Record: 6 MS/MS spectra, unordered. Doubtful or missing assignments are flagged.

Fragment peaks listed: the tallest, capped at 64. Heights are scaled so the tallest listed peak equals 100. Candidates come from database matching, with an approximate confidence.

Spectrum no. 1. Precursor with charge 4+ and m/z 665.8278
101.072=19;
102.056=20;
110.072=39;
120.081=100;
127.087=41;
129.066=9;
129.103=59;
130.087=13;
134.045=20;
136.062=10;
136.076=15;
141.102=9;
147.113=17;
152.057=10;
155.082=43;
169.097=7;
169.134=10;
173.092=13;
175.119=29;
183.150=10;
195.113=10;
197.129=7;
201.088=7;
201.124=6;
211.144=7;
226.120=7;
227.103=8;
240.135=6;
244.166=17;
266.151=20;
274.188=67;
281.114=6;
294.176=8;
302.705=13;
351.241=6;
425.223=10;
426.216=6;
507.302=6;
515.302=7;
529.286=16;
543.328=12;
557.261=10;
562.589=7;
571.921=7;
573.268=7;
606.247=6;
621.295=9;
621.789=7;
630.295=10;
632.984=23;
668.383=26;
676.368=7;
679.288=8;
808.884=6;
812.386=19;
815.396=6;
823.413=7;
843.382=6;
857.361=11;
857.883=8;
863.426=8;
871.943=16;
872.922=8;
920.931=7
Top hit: RHS[+79.9663]VEHSSQTQPPAIQQPPVMPK as its M+1 isotope
How sure: long shot, 20%
Competing matches: RHSVEHS[+79.9663]SQTQPPAIQQPPVMPK as its M+1 isotope (long shot, 10%); RHSVEHSS[+79.9663]QTQPPAIQQPPVMPK as its M+1 isotope (long shot, 10%); RHSVEHSSQT[+79.9663]QPPAIQQPPVMPK as its M+1 isotope (long shot, 5%); something else (toss-up, 55%)
Same sequence; the site is what is uncertain.
Neutral mass: 2659.282 Da (M+1 peak)
Ions assigned, assuming the first:
101.072=19 Imm-Q;
102.056=20 Imm-E;
110.072=39 Imm-H;
120.081=100 ?;
127.087=41 ?;
129.066=9 ?;
129.103=59 y1-H2O;
130.087=13 y1-NH3;
134.045=20 ?;
136.062=10 ?;
136.076=15 ?;
141.102=9 ?;
147.113=17 y1;
152.057=10 ?;
155.082=43 ?;
169.097=7 ?;
169.134=10 ?;
173.092=13 ?;
175.119=29 ?;
183.150=10 ?;
195.113=10 ?;
197.129=7 ?;
201.088=7 ?;
201.124=6 ?;
211.144=7 ?;
226.120=7 ?;
227.103=8 ?;
240.135=6 ?;
244.166=17 y2;
266.151=20 ?;
274.188=67 ?;
281.114=6 ?;
294.176=8 ?;
302.705=13 ?;
351.241=6 ?;
425.223=10 ?;
426.216=6 ?;
507.302=6 ?;
515.302=7 ?;
529.286=16 ?;
543.328=12 ?;
557.261=10 ?;
562.589=7 ?;
571.921=7 ?;
573.268=7 ?;
606.247=6 b10-H2O^2;
621.295=9 ?;
621.789=7 ?;
630.295=10 b11-H3PO4^2;
632.984=23 ?;
668.383=26 y6;
676.368=7 ?;
679.288=8 b11^2;
808.884=6 ?;
812.386=19 ?;
815.396=6 b7-H3PO4;
823.413=7 ?;
843.382=6 ?;
857.361=11 ?;
857.883=8 ?;
863.426=8 ?;
871.943=16 ?;
872.922=8 ?;
920.931=7 ?

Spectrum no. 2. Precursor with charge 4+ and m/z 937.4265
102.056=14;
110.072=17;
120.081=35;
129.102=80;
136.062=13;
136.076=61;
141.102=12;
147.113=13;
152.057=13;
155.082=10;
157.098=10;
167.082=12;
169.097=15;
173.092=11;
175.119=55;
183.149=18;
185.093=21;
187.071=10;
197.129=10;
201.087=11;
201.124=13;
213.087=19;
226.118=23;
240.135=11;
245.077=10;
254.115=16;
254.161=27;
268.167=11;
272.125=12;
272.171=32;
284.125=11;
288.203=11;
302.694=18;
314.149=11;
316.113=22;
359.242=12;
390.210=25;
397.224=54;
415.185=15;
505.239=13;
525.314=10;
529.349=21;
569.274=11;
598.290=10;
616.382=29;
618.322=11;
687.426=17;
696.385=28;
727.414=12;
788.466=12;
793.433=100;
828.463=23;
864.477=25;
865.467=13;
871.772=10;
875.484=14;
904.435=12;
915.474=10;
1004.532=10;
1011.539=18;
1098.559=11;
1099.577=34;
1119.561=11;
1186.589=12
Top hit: ATSPFTPTSPFSYGGYSPSSPAAGY[+79.9663]SPSSPLLDSAGR as its M+2 isotope
How sure: long shot, 20%
Competing matches: ATSPFTPTSPFSYGGY[+79.9663]SPSSPAAGYSPSSPLLDSAGR as its M+2 isotope (long shot, 15%); ATSPFTPTSPFSY[+79.9663]GGYSPSSPAAGYSPSSPLLDSAGR as its M+2 isotope (long shot, 15%); ATS[+79.9663]PFTPTSPFSYGGYSPSSPAAGYSPSSPLLDSAGR as its M+2 isotope (long shot, 10%); something else (toss-up, 40%)
Same sequence; the site is what is uncertain.
Neutral mass: 3745.677 Da (M+2 peak)
Ions assigned, assuming the first:
102.056=14 ?;
110.072=17 ?;
120.081=35 Imm-F;
129.102=80 ?;
136.062=13 ?;
136.076=61 Imm-Y;
141.102=12 ?;
147.113=13 ?;
152.057=13 ?;
155.082=10 b2-H2O;
157.098=10 ?;
167.082=12 ?;
169.097=15 ?;
173.092=11 b2;
175.119=55 y1;
183.149=18 ?;
185.093=21 ?;
187.071=10 ?;
197.129=10 ?;
201.087=11 ?;
201.124=13 ?;
213.087=19 ?;
226.118=23 ?;
240.135=11 int. PAA;
245.077=10 ?;
254.115=16 int. SPS-H2O;
254.161=27 ?;
268.167=11 ?;
272.125=12 int. SPS;
272.171=32 ?;
284.125=11 ?;
288.203=11 ?;
302.694=18 ?;
314.149=11 ?;
316.113=22 ?;
359.242=12 ?;
390.210=25 y4;
397.224=54 ?;
415.185=15 ?;
505.239=13 y5;
525.314=10 ?;
529.349=21 ?;
569.274=11 ?;
598.290=10 ?;
616.382=29 ?;
618.322=11 y6;
687.426=17 ?;
696.385=28 ?;
727.414=12 ?;
788.466=12 ?;
793.433=100 ?;
828.463=23 y8;
864.477=25 ?;
865.467=13 ?;
871.772=10 ?;
875.484=14 ?;
904.435=12 ?;
915.474=10 ?;
1004.532=10 ?;
1011.539=18 ?;
1098.559=11 ?;
1099.577=34 y11;
1119.561=11 ?;
1186.589=12 ?

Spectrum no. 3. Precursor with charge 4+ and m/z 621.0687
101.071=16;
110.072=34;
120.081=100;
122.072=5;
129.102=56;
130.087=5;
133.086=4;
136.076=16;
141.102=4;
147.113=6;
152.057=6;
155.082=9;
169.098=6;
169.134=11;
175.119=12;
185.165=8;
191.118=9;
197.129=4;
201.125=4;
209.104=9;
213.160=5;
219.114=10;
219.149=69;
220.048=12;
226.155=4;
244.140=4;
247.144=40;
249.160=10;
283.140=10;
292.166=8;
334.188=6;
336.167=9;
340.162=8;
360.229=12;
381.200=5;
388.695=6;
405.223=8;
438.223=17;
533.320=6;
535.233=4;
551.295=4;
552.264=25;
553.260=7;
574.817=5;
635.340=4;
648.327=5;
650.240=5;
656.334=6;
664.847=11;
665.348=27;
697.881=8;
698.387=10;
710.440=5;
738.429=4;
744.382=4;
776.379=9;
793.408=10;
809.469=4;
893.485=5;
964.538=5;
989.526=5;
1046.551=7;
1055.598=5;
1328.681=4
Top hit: FVLYKPVHAPGQGPVQLNGHS[+79.9663]R
How sure: near certain, 99%
Competing matches: none in contention
Calculated mass: 2480.2478 Da; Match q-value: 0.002; Neutral mass: 2480.246 Da; Specificity: one end was not made by the enzyme
Ions assigned:
101.071=16 Imm-Q;
110.072=34 Imm-H;
120.081=100 Imm-F;
122.072=5 ?;
129.102=56 ?;
130.087=5 ?;
133.086=4 ?;
136.076=16 Imm-Y;
141.102=4 int. AP-CO;
147.113=6 ?;
152.057=6 ?;
155.082=9 int. PG;
169.098=6 int. AP;
169.134=11 int. PV-CO;
175.119=12 y1;
185.165=8 int. VL-CO;
191.118=9 ?;
197.129=4 int. PV;
201.125=4 ?;
209.104=9 int. HA;
213.160=5 int. VL;
219.114=10 ?;
219.149=69 a2;
220.048=12 ?;
226.155=4 int. KP;
244.140=4 y2-H3PO4;
247.144=40 b2;
249.160=10 ?;
283.140=10 int. PGQ;
292.166=8 int. YK;
334.188=6 int. PVH;
336.167=9 ?;
340.162=8 int. PGQG;
360.229=12 b3;
381.200=5 y3-H3PO4;
388.695=6 ?;
405.223=8 int. PVHA;
438.223=17 y4-H3PO4;
533.320=6 ?;
535.233=4 ?;
551.295=4 ?;
552.264=25 y5-H3PO4;
553.260=7 ?;
574.817=5 ?;
635.340=4 ?;
648.327=5 ?;
650.240=5 y5;
656.334=6 ?;
664.847=11 y13-H3PO4^2;
665.348=27 y6-H3PO4;
697.881=8 b13^2;
698.387=10 b13^2 M+1;
710.440=5 ?;
738.429=4 ?;
744.382=4 ?;
776.379=9 ?;
793.408=10 y7-H3PO4;
809.469=4 ?;
893.485=5 ?;
964.538=5 b18-H2O^2;
989.526=5 y9-H3PO4;
1046.551=7 y10-H3PO4;
1055.598=5 b9;
1328.681=4 y13-H3PO4

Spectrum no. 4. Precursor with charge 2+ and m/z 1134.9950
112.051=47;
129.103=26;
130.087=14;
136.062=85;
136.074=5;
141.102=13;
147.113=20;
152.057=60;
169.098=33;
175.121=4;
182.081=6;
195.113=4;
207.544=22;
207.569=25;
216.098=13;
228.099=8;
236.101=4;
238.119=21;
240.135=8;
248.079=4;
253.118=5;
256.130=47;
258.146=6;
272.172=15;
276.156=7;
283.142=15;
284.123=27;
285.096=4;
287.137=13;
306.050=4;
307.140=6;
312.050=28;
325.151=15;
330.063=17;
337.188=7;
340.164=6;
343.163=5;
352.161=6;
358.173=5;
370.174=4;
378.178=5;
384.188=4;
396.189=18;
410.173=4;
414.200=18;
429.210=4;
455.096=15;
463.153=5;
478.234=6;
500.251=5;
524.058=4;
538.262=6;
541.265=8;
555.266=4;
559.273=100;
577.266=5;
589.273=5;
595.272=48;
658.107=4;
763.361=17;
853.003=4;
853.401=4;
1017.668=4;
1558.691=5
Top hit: SQAAAASGASSPAPNAS[+79.9663]PAPASSAY
How sure: likely, 75%
Competing matches: something else (long shot, 25%)
Neutral mass: 2267.975 Da
Ions assigned:
112.051=47 ?;
129.103=26 ?;
130.087=14 ?;
136.062=85 ?;
136.074=5 Imm-Y;
141.102=13 ?;
147.113=20 ?;
152.057=60 ?;
169.098=33 ?;
175.121=4 ?;
182.081=6 y1;
195.113=4 ?;
207.544=22 ?;
207.569=25 ?;
216.098=13 b2;
228.099=8 ?;
236.101=4 ?;
238.119=21 ?;
240.135=8 ?;
248.079=4 ?;
253.118=5 y2;
256.130=47 ?;
258.146=6 ?;
272.172=15 ?;
276.156=7 ?;
283.142=15 ?;
284.123=27 ?;
285.096=4 ?;
287.137=13 b3;
306.050=4 ?;
307.140=6 ?;
312.050=28 ?;
325.151=15 ?;
330.063=17 ?;
337.188=7 ?;
340.164=6 b4-H2O;
343.163=5 ?;
352.161=6 ?;
358.173=5 b4;
370.174=4 ?;
378.178=5 ?;
384.188=4 ?;
396.189=18 ?;
410.173=4 ?;
414.200=18 ?;
429.210=4 b5;
455.096=15 ?;
463.153=5 ?;
478.234=6 ?;
500.251=5 b6;
524.058=4 ?;
538.262=6 ?;
541.265=8 ?;
555.266=4 ?;
559.273=100 ?;
577.266=5 y6-H2O;
589.273=5 ?;
595.272=48 y6;
658.107=4 ?;
763.361=17 y8;
853.003=4 ?;
853.401=4 ?;
1017.668=4 ?;
1558.691=5 ?

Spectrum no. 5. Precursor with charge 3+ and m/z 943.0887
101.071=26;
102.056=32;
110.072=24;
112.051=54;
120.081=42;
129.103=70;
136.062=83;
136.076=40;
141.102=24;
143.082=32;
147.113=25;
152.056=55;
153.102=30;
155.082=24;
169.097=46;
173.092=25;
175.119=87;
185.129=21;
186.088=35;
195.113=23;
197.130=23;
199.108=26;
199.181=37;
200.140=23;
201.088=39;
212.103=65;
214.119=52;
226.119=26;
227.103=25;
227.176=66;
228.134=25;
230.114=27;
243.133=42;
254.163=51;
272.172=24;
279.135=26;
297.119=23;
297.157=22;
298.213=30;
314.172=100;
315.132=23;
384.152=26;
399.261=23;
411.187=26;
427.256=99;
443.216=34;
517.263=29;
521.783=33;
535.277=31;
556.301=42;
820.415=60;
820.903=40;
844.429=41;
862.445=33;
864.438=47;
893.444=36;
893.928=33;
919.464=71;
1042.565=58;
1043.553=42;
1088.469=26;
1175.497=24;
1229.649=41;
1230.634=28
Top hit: RPSGGS[+79.9663]M[+15.9949]MGQTPPESPNVGPVMGTTTR as its M+2 isotope
How sure: long shot, 30%
Competing matches: RPS[+79.9663]GGSMM[+15.9949]GQTPPESPNVGPVMGTTTR as its M+2 isotope (long shot, 25%); RPS[+79.9663]GGSM[+15.9949]MGQTPPESPNVGPVMGTTTR as its M+2 isotope (long shot, 20%); RPSGGSM[+15.9949]MGQT[+79.9663]PPESPNVGPVMGTTTR as its M+2 isotope (long shot, 10%)
Same sequence; the site is what is uncertain.
Neutral mass: 2826.244 Da (M+2 peak)
Ions assigned, assuming the first:
101.071=26 Imm-Q;
102.056=32 Imm-E;
110.072=24 ?;
112.051=54 ?;
120.081=42 ?;
129.103=70 ?;
136.062=83 ?;
136.076=40 ?;
141.102=24 ?;
143.082=32 ?;
147.113=25 ?;
152.056=55 ?;
153.102=30 ?;
155.082=24 ?;
169.097=46 ?;
173.092=25 ?;
175.119=87 y1;
185.129=21 ?;
186.088=35 ?;
195.113=23 ?;
197.130=23 ?;
199.108=26 ?;
199.181=37 ?;
200.140=23 ?;
201.088=39 ?;
212.103=65 ?;
214.119=52 ?;
226.119=26 ?;
227.103=25 ?;
227.176=66 ?;
228.134=25 ?;
230.114=27 ?;
243.133=42 ?;
254.163=51 b2;
272.172=24 ?;
279.135=26 ?;
297.119=23 ?;
297.157=22 ?;
298.213=30 ?;
314.172=100 ?;
315.132=23 ?;
384.152=26 ?;
399.261=23 ?;
411.187=26 ?;
427.256=99 ?;
443.216=34 ?;
517.263=29 y5-H2O;
521.783=33 ?;
535.277=31 y5;
556.301=42 ?;
820.415=60 y16^2;
820.903=40 ?;
844.429=41 y8-H2O;
862.445=33 y8;
864.438=47 ?;
893.444=36 ?;
893.928=33 ?;
919.464=71 y9;
1042.565=58 ?;
1043.553=42 ?;
1088.469=26 b11-H3PO4;
1175.497=24 ?;
1229.649=41 y12;
1230.634=28 ?

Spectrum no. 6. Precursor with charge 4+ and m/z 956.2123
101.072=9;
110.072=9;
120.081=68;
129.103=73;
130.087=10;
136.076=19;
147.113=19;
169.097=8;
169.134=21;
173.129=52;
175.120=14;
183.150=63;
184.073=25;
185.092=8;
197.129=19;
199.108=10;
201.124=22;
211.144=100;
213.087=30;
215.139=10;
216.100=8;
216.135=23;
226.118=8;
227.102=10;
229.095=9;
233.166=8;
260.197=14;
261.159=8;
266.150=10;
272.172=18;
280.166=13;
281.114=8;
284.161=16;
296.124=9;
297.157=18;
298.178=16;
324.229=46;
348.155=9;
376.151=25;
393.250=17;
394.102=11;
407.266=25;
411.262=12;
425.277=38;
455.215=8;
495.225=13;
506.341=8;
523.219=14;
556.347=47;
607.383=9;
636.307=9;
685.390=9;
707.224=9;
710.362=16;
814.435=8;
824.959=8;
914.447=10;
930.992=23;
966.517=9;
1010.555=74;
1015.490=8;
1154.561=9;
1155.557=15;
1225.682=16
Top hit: SIPLLTPES[+79.9663]PTDNNNN[+0.9840]TAPDYFLSKPVEEPAQLK as its M+1 isotope
How sure: long shot, 15%
Competing matches: SIPLLTPES[+79.9663]PTDN[+0.9840]NNNTAPDYFLSKPVEEPAQLK as its M+1 isotope (long shot, 15%); SIPLLTPES[+79.9663]PTDNN[+0.9840]NNTAPDYFLSKPVEEPAQLK as its M+1 isotope (long shot, 15%); SIPLLTPES[+79.9663]PTDNNN[+0.9840]NTAPDYFLSKPVEEPAQLK as its M+1 isotope (long shot, 15%); something else (toss-up, 40%)
Neutral mass: 3820.820 Da (M+1 peak)
Ions assigned, assuming the first:
101.072=9 Imm-Q;
110.072=9 ?;
120.081=68 Imm-F;
129.103=73 y1-H2O;
130.087=10 y1-NH3;
136.076=19 Imm-Y;
147.113=19 y1;
169.097=8 ?;
169.134=21 ?;
173.129=52 a2;
175.120=14 ?;
183.150=63 ?;
184.073=25 ?;
185.092=8 ?;
197.129=19 ?;
199.108=10 ?;
201.124=22 b2;
211.144=100 ?;
213.087=30 ?;
215.139=10 ?;
216.100=8 ?;
216.135=23 ?;
226.118=8 ?;
227.102=10 ?;
229.095=9 ?;
233.166=8 ?;
260.197=14 y2;
261.159=8 ?;
266.150=10 ?;
272.172=18 ?;
280.166=13 b3-H2O;
281.114=8 ?;
284.161=16 ?;
296.124=9 ?;
297.157=18 int. PAQ;
298.178=16 b3;
324.229=46 int. IPL;
348.155=9 ?;
376.151=25 int. PDY;
393.250=17 b4-H2O;
394.102=11 int. PES[+79.9663];
407.266=25 ?;
411.262=12 b4;
425.277=38 int. PLLT;
455.215=8 int. PVEE;
495.225=13 ?;
506.341=8 b5-H2O;
523.219=14 int. PDYF;
556.347=47 y5;
607.383=9 b6-H2O;
636.307=9 int. PDYFL;
685.390=9 y6;
707.224=9 ?;
710.362=16 ?;
814.435=8 y7;
824.959=8 y14^2;
914.447=10 ?;
930.992=23 y16^2;
966.517=9 y17^2;
1010.555=74 y9;
1015.490=8 ?;
1154.561=9 ?;
1155.557=15 ?;
1225.682=16 y11

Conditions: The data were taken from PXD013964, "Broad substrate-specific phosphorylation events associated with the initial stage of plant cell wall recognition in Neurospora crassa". Sample origin: Neurospora crassa. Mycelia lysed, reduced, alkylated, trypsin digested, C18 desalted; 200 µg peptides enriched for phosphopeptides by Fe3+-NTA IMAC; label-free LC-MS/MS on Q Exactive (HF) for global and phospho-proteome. The protease here was trypsin.